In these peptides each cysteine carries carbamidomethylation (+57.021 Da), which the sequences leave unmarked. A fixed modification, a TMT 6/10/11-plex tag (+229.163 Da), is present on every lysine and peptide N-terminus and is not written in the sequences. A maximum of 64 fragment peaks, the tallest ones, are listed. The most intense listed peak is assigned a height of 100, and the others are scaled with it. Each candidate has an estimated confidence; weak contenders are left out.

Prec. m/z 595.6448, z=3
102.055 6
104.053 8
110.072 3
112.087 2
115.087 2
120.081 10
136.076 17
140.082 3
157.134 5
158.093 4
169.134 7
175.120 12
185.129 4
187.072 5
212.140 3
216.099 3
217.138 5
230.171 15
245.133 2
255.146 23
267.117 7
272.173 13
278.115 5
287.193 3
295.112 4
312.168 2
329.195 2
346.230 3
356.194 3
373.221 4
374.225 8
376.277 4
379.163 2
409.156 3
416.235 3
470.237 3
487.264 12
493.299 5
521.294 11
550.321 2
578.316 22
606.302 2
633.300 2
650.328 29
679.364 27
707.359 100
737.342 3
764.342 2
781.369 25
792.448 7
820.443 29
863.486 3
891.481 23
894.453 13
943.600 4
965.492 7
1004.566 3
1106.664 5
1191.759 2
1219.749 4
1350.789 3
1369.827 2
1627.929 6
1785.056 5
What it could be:
* GSFGELALMYNTPR, 0.99
Formula: C77[13C]4H126N19[15N]O23S | Calculated monoisotopic mass: 1783.9130 Da | Cleavages seen: 13 of 13 | Observed mass: 1783.913 Da | Stretches of unproven order: none
Interpreted peaks:
102.055 Imm-E
104.053 Imm-M
112.087 Imm-R-NH3
120.081 Imm-F
136.076 Imm-Y
157.134 int(LA-CO)
158.093 y1-NH3+
175.120 y1+
185.129 int(LA)
187.072 int(GE)
216.099 int(NT)
217.138 int(LM-CO)
230.171 cleaved tag
245.133 int(LM)
255.146 y2-NH3+
267.117 int(MY-CO)
272.173 y2+
278.115 int(YN)
287.193 b1+
295.112 int(MY)
346.230 a2+
356.194 y3-NH3+
373.221 y3+
374.225 b2+
379.163 int(YNT)
409.156 int(MYN)
470.237 y4-NH3+
487.264 y4+
493.299 a3+
521.294 b3+
550.321 a4+
578.316 b4+
633.300 y5-NH3+
650.328 y5+
679.364 a5+
707.359 b5+
764.342 y6-NH3+
781.369 y6+
792.448 a6+
820.443 b6+
863.486 a7+
891.481 b7+
894.453 y7+
965.492 y8+
1004.566 b8+

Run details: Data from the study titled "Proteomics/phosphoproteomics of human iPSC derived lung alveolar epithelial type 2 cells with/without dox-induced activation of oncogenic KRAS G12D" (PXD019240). Species of origin: Homo sapiens. Conditions of this sample: strain: iPSC line with NKX2-1 GFP and SFTPC tdTomato reporters; material: iPSC-derived alveolar epithelial type 2 cells; genotype: doxycycline-inducible KRAS G12D in AAVS1; extract: whole proteome; tmt mix: doxycycline vs vehicle. The peptides come from proteins digested with trypsin. The experiment used Q Exactive HF-X as its mass spectrometer. Fragment peaks have been charge-reduced to 1+ wherever their charge could be determined.